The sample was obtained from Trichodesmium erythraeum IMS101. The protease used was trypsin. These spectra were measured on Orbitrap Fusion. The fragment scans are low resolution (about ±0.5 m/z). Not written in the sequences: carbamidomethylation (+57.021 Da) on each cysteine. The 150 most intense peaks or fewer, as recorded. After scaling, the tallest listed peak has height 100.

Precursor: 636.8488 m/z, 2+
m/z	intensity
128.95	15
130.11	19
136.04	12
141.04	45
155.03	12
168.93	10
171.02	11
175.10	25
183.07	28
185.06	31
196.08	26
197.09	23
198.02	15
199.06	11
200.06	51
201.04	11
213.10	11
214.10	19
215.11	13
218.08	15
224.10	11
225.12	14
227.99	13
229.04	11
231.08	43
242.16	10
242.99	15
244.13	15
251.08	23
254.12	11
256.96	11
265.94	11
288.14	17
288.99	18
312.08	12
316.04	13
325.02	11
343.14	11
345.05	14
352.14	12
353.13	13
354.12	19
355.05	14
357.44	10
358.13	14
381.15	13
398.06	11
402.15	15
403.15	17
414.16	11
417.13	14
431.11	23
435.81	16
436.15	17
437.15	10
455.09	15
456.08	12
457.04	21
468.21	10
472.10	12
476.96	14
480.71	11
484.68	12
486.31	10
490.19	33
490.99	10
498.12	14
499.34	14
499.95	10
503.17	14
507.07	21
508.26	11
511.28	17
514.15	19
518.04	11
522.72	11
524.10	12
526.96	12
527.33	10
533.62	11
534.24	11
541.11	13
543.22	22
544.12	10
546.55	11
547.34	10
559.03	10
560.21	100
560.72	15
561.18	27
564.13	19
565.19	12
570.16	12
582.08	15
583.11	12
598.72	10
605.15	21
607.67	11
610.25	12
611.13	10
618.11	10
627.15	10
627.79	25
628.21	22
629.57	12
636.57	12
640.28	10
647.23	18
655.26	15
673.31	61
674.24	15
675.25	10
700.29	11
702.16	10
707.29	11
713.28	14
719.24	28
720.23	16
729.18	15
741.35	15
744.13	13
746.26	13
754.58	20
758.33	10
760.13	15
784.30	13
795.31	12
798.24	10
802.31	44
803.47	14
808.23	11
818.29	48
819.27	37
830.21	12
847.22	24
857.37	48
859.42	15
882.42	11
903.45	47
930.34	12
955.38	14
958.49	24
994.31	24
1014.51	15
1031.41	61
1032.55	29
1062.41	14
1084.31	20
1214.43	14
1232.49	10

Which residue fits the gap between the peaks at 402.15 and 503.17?
Observed 101.02, residue mass 101.05, matched to threonine (T).

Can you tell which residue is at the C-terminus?
R, that is, arginine.

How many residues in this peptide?
The peptide is 11 residues long.

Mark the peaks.
y1 +R (175.10), y2 +N (288.99), y3 +I (402.15), y4 +T (503.17), y5 +G (560.21), y6 +L (673.31), y7 +E (802.31), y8 +T (903.45), y9 +Q (1031.41), b2 +QL (242.16), b6 (713.28), b2-H2O (224.10), b2-NH3 (225.12), b3-H2O (352.14), b3-NH3 (353.13), a2 (214.10), prec-H2O(2+) (627.79), y6 iso1 (674.24), y7 iso1 (803.47), y9 iso1 (1032.55)

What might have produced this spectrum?
QLQTELGTINR
Estimated confidence: 99%